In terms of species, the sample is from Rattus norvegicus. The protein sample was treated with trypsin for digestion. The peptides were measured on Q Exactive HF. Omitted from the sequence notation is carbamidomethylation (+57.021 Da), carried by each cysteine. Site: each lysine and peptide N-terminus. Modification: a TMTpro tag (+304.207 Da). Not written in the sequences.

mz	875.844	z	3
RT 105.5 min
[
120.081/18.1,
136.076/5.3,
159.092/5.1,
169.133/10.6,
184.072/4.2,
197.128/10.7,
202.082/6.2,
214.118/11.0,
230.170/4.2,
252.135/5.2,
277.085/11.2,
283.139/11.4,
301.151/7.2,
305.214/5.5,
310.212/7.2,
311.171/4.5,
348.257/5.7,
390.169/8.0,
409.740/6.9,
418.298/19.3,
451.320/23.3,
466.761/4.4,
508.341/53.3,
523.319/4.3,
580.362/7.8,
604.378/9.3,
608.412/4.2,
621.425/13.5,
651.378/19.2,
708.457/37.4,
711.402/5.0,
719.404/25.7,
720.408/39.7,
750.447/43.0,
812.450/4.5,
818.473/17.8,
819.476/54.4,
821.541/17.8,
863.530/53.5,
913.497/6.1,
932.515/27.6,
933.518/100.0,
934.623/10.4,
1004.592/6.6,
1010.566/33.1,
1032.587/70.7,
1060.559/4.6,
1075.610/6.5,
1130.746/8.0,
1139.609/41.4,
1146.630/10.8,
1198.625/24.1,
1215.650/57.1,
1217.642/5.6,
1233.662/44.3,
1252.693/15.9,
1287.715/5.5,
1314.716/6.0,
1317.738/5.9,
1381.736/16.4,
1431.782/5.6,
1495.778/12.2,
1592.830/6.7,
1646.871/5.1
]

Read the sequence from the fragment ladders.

The precursor's neutral mass is 2624.510 Da, given m/z 875.844 and charge 3+.

In the y series, reading runs from the C-terminus and begins at water plus a proton (19.018):
y1 451.320: +432.302 = K(+304.21)
y2 508.341: +57.021 = G
y3 621.425: +113.084 = L/I
y4 708.457: +87.032 = S
y5 821.541: +113.084 = L/I
y6 934.623: +113.082 = L/I
y8 1130.746: +196.123 = perhaps P + V (order unknown)
From the final y ion to the full peptide (MH+): 1494.77 = an unresolved gap

Beginning at a proton (1.007), read the b ions from the N-terminus:
b2 523.319: +522.312 = perhaps A + F, after taking off the terminal +304.21 (order unknown)
b3 651.378: +128.059 = Q
b4 750.447: +99.069 = V
b5 863.530: +113.083 = L/I
b6 1010.566: +147.036 = M(+15.99)
b7 1139.609: +129.043 = E
b8 1252.693: +113.084 = L/I
b9 1381.736: +129.043 = E
b10 1495.778: +114.042 = N
b11 1592.830: +97.052 = P

The complement of y 934.623 lies 99.07 from b 1592.830: V

These steps get as far as (522.312 Da)QVLM[Oxidation]ELENPVLLSLGK, leaving the gaps open. I and L are not distinguished.

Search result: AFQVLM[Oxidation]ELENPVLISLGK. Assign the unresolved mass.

The gap of 522.312 is [TMTpro]-AF, calculated 522.313.
Calculated mass 2624.511 Da; observed 2624.510 Da.

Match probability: 0.99
Annotated peaks: 120.081 -> imm. F, 305.214 -> tag ion, 310.212 -> int(PVL), 311.171 -> int(NPV), 348.257 -> a1, 390.169 -> int(LM[Oxidation]E), 451.320 -> y1, 508.341 -> y2, 523.319 -> b2, 621.425 -> y3, 651.378 -> b3, 708.457 -> y4, 750.447 -> b4, 821.541 -> y5, 863.530 -> b5, 934.623 -> y6, 1010.566 -> b6, 1075.610 -> b7-CH4SO, 1130.746 -> y8, 1139.609 -> b7, 1252.693 -> b8, 1317.738 -> b9-CH4SO, 1381.736 -> b9, 1431.782 -> b10-CH4SO, 1495.778 -> b10, 1592.830 -> b11